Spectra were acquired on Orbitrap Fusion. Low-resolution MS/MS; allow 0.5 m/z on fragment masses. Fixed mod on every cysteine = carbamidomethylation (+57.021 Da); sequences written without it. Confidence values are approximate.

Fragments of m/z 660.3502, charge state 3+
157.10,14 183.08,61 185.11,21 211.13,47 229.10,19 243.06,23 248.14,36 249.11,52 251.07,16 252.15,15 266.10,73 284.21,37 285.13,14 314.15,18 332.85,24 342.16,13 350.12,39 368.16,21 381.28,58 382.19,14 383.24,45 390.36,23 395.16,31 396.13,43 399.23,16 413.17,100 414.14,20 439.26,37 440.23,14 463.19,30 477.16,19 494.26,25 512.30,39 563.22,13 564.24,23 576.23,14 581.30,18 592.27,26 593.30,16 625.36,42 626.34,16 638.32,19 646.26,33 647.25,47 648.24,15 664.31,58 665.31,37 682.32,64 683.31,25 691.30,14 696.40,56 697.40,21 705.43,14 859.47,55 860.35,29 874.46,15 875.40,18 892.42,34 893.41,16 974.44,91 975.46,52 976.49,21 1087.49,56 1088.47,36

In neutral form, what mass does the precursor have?
Multiplying (m/z − 1.00728) by 3 gives a neutral mass of 1978.029 Da.

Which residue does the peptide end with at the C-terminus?
Lysine (K)

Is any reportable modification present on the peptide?
Yes, record a heavy SILAC label on K17.

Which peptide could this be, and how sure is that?
QHFPATPLLDYALEVEK[+8.0142] - 99%

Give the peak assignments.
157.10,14 [?] 183.08,61 [?] 185.11,21 [?] 211.13,47 [?] 229.10,19 [?] 243.06,23 [?] 248.14,36 [b2-H2O] 249.11,52 [b2-NH3] 251.07,16 [?] 252.15,15 [?] 266.10,73 [b2] 284.21,37 [y2] 285.13,14 [?] 314.15,18 [?] 332.85,24 [?] 342.16,13 [b6++] 350.12,39 [?] 368.16,21 [?] 381.28,58 [?] 382.19,14 [?] 383.24,45 [y3] 390.36,23 [b7++] 395.16,31 [b3-H2O] 396.13,43 [b3-NH3] 399.23,16 [?] 413.17,100 [b3] 414.14,20 [b3 M+1] 439.26,37 [?] 440.23,14 [?] 463.19,30 [?] 477.16,19 [?] 494.26,25 [y4-H2O or b9-H2O++] 512.30,39 [y4] 563.22,13 [b5-H2O] 564.24,23 [b5-NH3] 576.23,14 [?] 581.30,18 [b5] 592.27,26 [?] 593.30,16 [?] 625.36,42 [y5] 626.34,16 [y5 M+1] 638.32,19 [?] 646.26,33 [?] 647.25,47 [?] 648.24,15 [?] 664.31,58 [b6-H2O] 665.31,37 [?] 682.32,64 [b6] 683.31,25 [b6 M+1] 691.30,14 [?] 696.40,56 [y6] 697.40,21 [y6 M+1] 705.43,14 [?] 859.47,55 [y7] 860.35,29 [y7 M+1] 874.46,15 [b8-H2O] 875.40,18 [b8-NH3] 892.42,34 [b8] 893.41,16 [b8 M+1] 974.44,91 [y8] 975.46,52 [y8 M+1] 976.49,21 [?] 1087.49,56 [y9] 1088.47,36 [y9 M+1]

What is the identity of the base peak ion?
Assignment for m/z 413.17: b3, i.e. the first 3 residues (QHF), charge 1+.

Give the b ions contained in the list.
b2, b3, b5, b6, b7 and b8.

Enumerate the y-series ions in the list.
y2, y3, y4, y5, y6, y7, y8 and y9.

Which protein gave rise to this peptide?
ATP-citrate synthase (ACLY, P53396), residues 996 to 1012.